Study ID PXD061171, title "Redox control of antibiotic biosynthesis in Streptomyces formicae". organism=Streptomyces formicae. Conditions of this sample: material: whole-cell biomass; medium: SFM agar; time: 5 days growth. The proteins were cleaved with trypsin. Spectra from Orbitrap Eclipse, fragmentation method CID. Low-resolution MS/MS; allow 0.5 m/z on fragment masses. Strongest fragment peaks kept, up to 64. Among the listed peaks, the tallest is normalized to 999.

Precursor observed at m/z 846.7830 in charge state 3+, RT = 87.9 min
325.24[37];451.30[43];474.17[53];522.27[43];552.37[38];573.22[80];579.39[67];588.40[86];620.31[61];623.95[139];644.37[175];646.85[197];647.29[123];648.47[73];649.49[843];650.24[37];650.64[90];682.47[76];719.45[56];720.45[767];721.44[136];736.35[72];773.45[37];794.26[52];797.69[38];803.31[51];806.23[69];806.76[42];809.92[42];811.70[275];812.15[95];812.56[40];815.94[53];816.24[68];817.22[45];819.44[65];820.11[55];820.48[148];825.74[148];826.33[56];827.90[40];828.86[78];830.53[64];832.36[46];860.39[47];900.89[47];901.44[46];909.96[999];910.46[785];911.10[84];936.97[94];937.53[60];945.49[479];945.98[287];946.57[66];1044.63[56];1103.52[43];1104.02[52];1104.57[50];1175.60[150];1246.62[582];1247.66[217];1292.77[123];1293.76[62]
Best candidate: (tmtpro)-WEPEESLAPDFNVAPTK(tmtpro)
Chance of being right: 99%
Share of listed intensity explained: 55%
Bond coverage: 8 of 16
Precursor neutral mass: 2537.327 Da
Fragment annotation: 325.24 y3++ | 451.30 y1 | 552.37 y2 | 588.40 b7++ | 620.31 b2 | 623.95 b8++ | 646.85 y9++ | 649.49 y3 | 682.47 y10++ | 720.45 y4 | 721.44 y4 M+1 | 773.45 y12-H2O++ | 860.39 b12++ | 909.96 b13++ | 945.49 b14++ | 1175.60 b7 | 1246.62 b8 | 1247.66 b8 M+1 | 1292.77 y9 | 1293.76 y9 M+1